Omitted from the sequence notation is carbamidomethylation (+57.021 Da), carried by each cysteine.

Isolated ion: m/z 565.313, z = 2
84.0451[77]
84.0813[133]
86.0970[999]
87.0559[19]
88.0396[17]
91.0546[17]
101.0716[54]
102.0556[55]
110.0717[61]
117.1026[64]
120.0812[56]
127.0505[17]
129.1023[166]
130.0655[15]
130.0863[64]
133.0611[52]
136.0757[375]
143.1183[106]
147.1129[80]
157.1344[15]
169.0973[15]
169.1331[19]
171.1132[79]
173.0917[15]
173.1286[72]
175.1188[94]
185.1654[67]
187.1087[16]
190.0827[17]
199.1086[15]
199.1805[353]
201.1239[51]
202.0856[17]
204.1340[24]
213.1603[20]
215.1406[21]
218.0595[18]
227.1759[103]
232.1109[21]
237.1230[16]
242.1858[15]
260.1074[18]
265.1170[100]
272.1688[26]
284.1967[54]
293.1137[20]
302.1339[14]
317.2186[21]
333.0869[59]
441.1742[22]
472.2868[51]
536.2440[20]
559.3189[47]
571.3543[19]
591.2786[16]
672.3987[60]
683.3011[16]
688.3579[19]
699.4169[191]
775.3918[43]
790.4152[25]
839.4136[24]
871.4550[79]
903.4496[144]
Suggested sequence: LLGASEGNALGK
How sure: confident
Alternative assignments: n/a
Mods: none
Monoisotopic mass: 1128.6139 Da
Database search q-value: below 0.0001
Peaks accounted for: y1 = 147.1129; y2 = 204.1340; y3 = 317.2186; y6 = 559.3189; y7 = 688.3579; y8 = 775.3918; y10 = 903.4496; b2 = 227.1759; b3 = 284.1967; y1-H2O = 129.1023; y1-NH3 = 130.0863; y2-NH3 = 187.1087; a2 = 199.1805; internal-LG-CO = 143.1183; internal-LG = 171.1132; immonium E-H2O = 84.0451; immonium K-NH3 = 84.0813; immonium L/I = 86.0970; immonium N = 87.0559; immonium E = 102.0556

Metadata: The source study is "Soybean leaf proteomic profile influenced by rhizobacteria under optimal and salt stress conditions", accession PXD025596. The biological source of the sample is Glycine max. Enzymatic digestion was performed using trypsin. Instrument used: Q Exactive HF.